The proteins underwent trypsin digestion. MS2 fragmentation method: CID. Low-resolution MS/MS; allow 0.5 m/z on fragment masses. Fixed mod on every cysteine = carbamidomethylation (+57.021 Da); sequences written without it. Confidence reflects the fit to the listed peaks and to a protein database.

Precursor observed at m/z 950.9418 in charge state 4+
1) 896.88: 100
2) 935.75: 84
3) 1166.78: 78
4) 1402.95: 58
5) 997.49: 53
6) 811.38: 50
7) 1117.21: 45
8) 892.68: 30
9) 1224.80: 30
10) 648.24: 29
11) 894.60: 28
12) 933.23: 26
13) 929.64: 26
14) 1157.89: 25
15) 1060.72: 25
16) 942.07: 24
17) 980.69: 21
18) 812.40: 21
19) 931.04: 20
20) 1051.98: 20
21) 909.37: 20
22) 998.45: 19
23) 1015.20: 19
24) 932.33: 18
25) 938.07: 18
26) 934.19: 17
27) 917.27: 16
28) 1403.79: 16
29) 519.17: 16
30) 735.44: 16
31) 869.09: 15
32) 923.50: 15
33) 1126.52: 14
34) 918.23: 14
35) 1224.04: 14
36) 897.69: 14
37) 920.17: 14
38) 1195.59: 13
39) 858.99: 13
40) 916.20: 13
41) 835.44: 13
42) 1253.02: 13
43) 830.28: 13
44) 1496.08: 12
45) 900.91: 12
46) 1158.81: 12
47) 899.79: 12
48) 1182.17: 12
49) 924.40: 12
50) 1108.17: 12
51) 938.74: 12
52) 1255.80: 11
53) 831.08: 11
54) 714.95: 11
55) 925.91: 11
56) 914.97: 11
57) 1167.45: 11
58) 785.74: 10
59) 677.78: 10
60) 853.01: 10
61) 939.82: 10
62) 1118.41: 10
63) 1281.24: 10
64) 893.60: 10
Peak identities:
519.17: y4
648.24: y5 +E
811.38: y6 +Y
997.49: y7 +W
1126.52: y8 +E
735.44: y12++
894.60: b18++
980.69: b20++ +GD
1060.72: b21++ +C
1117.21: b22++ +I
1166.78: b23++ +V
1224.04: b24++ +D
1281.24: b26++ +GG
1402.95: b28++ +NE
1496.08: b29++ +W
812.40: y6 M+1
998.45: y7 M+1
Sequences that fit:
#1 AGAPVDQTIATLAAHLEQGDCIVDGGNEWYENTER | almost certain
Matched intensity: 37%; Backbone bonds with an ion: 12 of 34; Precursor neutral mass: 3799.738 Da; Order taken from the database: A1-Q18, G19-D20, N32-R35